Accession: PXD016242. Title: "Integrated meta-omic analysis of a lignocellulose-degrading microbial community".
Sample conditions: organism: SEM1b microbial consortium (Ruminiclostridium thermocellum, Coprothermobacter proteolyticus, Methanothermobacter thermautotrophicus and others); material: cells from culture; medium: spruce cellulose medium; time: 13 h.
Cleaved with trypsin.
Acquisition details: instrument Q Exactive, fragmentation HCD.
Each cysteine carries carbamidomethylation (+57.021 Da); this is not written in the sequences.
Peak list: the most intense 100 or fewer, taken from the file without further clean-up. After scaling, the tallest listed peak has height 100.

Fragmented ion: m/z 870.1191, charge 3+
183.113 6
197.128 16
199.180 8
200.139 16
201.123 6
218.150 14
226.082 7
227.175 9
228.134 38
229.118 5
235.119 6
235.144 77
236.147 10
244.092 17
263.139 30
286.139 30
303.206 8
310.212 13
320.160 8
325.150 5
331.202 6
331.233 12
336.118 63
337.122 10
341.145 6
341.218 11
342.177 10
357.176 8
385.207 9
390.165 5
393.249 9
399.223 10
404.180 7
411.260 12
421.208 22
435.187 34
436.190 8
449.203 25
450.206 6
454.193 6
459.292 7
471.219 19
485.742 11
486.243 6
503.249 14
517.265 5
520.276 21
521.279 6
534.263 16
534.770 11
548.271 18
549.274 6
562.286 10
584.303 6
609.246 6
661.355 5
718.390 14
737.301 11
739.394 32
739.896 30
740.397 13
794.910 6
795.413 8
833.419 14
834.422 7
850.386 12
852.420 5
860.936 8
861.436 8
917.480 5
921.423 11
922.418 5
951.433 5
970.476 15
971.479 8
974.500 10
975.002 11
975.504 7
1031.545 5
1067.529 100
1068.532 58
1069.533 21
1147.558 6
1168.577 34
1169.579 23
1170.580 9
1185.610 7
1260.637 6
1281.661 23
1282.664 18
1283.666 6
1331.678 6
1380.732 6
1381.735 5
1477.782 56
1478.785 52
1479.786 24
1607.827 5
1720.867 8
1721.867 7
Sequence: VYGDLINLNEPVLTPHDCVQLAK (confidence 99%)
Monoisotopic mass: 2607.3367 Da; Mass error: -0.5 ppm; Bond coverage: 18 of 22; Protein match: Twitching motility protein (Cthe_1106, A3DEF9); Position in protein: 30-52; Order not fixed by the main ion series: V1-Y2, N9-E10, C18-V19, A22-K23
Fragment annotation: 1067.529 = y9, 235.144 = a2, 336.118 = int(YGD), 1068.532 = y9 isotope, 1477.782 = y13, 1478.785 = y13 isotope, 228.134 = int(IN), 435.187 = b4, 1168.577 = y10, 739.394 = y13^2+, 739.896 = y13^2+ isotope, 263.139 = b2, 286.139 = int(GDL), 449.203 = int(YGDL), 1479.786 = y13 2nd isotope, 1281.661 = y11, 1169.579 = y10 isotope, 520.276 = a5, 1069.533 = y9 2nd isotope, 471.219 = int(NLNE), 1282.664 = y11 isotope, 548.271 = b5, 244.092 = int(NE), 200.139 = y2-H2O, 534.263 = y9^2+, 197.128 = int(PV), 970.476 = y8, 718.390 = y6, 218.150 = y2, 833.419 = y7, 310.212 = int(PVL), 740.397 = y13^2+ 2nd isotope, 411.260 = int(PVLT), 331.233 = y3, 975.002 = y17^2+ isotope, 341.218 = int(LIN), 485.742 = y8^2+, 737.301 = int(PHDCVQ), 337.122 = int(YGD) isotope, 399.223 = int(GDLI), 974.500 = y17^2+, 342.177 = int(NLN), 236.147 = a2 isotope, 1170.580 = y10 2nd isotope, 227.175 = int(LI), 320.160 = b3, 357.176 = int(LNE), 971.479 = y8 isotope, 436.190 = b4 isotope, 860.936 = y15^2+, 199.180 = int(LI-CO), 861.436 = y15^2+ isotope, 1720.867 = y15, 795.413 = y14-H2O^2+ isotope, 459.292 = y4, 1721.867 = y15 isotope, 975.504 = y17^2+ 2nd isotope, 226.082 = int(NE-H2O), 834.422 = y7 isotope, 235.119 = int(PH), 486.243 = y8^2+ isotope, 521.279 = a5 isotope, 794.910 = y14-H2O^2+, 1283.666 = y11 2nd isotope, 549.274 = b5 isotope, 341.145 = int(NEP), 1380.732 = y12, 609.246 = int(PHDCV), 201.123 = y2-NH3, 450.206 = int(YGDL) isotope, 229.118 = int(DL), 1381.735 = y12 isotope, 917.480 = y16^2+, 661.355 = b6, 852.420 = y15-NH3^2+